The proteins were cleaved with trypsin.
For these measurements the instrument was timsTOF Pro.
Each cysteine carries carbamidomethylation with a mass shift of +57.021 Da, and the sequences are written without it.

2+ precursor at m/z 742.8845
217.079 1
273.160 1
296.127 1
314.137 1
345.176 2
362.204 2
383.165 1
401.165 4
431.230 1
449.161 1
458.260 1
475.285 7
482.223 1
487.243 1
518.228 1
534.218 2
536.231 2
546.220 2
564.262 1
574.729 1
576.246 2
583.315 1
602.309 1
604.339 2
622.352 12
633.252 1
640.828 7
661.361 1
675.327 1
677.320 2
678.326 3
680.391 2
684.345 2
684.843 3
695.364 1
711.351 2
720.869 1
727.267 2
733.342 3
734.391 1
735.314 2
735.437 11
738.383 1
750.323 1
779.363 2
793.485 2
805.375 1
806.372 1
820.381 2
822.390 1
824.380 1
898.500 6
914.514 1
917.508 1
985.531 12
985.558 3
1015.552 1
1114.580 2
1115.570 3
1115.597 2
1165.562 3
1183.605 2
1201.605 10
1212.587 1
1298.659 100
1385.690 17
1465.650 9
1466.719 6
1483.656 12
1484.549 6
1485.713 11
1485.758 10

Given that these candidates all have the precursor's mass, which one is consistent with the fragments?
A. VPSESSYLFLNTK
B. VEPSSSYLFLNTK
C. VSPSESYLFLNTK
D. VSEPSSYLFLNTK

Pick C, VSPSESYLFLNTK. Count of matched b and y ions: 9 for A, 8 for B, 11 for C and 9 for D.

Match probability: 99%
Explained peaks: y(11) (1298.659), y(12) (1385.690), y(5) (622.352), y(8) (985.531), y(6) (735.437), y(10) (1201.605), y(11)-H2O++ (640.828), y(4) (475.285), y(7) (898.500), internal SPSE (401.165), y(12)-H2O++ isotope (684.843), y(9) (1114.580), y(5)-H2O (604.339), y(3) (362.204), y(12)-H2O++ (684.345), y(3)-NH3 (345.176), y(10)-H2O (1183.605), b(5)-H2O (482.223), internal SE (217.079), b(7) (750.323), y(4)-NH3 (458.260)